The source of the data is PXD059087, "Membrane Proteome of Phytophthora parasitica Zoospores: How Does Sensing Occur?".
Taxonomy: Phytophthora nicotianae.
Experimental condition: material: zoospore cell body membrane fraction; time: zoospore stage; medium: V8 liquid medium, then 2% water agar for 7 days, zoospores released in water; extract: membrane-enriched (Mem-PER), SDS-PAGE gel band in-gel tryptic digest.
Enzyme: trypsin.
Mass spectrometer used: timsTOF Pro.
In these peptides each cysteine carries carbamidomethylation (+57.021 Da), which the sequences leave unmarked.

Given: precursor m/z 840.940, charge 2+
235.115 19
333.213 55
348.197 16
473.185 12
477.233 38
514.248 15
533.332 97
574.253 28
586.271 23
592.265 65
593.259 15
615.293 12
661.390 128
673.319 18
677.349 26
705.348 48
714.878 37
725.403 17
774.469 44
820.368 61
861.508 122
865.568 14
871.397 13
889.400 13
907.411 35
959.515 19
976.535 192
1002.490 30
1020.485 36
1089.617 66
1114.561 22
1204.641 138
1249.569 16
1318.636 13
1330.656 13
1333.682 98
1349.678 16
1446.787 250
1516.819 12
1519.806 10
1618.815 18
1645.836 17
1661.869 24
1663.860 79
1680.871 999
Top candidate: YALEDLDSIQTVSVK
Est. probability: 0.99
Mods: none
Chemical formula: C74H121N17O27
Monoisotopic mass: 1679.8618 Da
Measured neutral mass: 1679.865 Da
Stretches of unproven order: Y1-A2, T11-V12, S13-K15
Peak labels: 333.213 y3 | 533.332 y5 | 661.390 y6 | 774.469 y7 | 861.508 y8 | 976.535 y9 | 1089.617 y10 | 1204.641 y11 | 1333.682 y12 | 1446.787 y13 | 348.197 b3 | 477.233 b4 | 592.265 b5 | 705.348 b6 | 820.368 b7 | 907.411 b8 | 1020.485 b9 | 959.515 y9-NH3 | 714.878 y13-H2O(2+) | 574.253 b5-H2O | 889.400 b8-H2O | 1002.490 b9-H2O | 1330.656 b12-H2O | 677.349 a6 | 1680.871 parent